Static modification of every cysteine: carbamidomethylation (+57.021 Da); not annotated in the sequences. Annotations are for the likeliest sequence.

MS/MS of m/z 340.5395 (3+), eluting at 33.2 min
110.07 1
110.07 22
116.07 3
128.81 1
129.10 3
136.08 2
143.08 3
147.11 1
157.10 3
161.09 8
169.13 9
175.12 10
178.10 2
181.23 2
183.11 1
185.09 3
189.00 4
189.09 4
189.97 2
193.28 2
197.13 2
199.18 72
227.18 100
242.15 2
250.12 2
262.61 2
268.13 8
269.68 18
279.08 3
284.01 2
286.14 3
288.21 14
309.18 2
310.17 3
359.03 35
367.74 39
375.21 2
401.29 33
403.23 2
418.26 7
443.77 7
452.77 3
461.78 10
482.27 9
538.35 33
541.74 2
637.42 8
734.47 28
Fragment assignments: 175.12 (y_1 +R) | 288.21 (y_2 +L) | 401.29 (y_3 +I) | 538.35 (y_4 +H) | 269.68 (y_4²⁺) | 637.42 (y_5 +V) | 734.47 (y_6 +P) | 367.74 (y_6²⁺) | 418.26 (y_7²⁺ +T) | 461.78 (y_8²⁺ +S) | 185.09 (b_2 +PS) | 286.14 (b_3 +T) | 482.27 (b_5 +PV) | 310.17 (b_6²⁺ +H) | 452.77 (y_8-H2O²⁺) | 268.13 (b_3-H2O) | 157.10 (a_2) | 161.09 (int ST-CO) | 169.13 (int PV-CO) | 189.09 (int ST) | 197.13 (int PV) | 199.18 (int IL-CO) | 227.18 (int IL) | 110.07 (immonium H)
Candidate peptides:
  PSTPVHILR - 0.99
Chemical formula: C46H78N14O12
Error: +4.2 ppm
Explained intensity: 83%
Backbone bonds with an ion: 8 of 8
Taxon: Homo sapiens
Precursor neutral mass: 1018.597 Da
Order not fixed by the main ion series: none

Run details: The sample was prepared from Homo sapiens. Fragmentation type: HCD.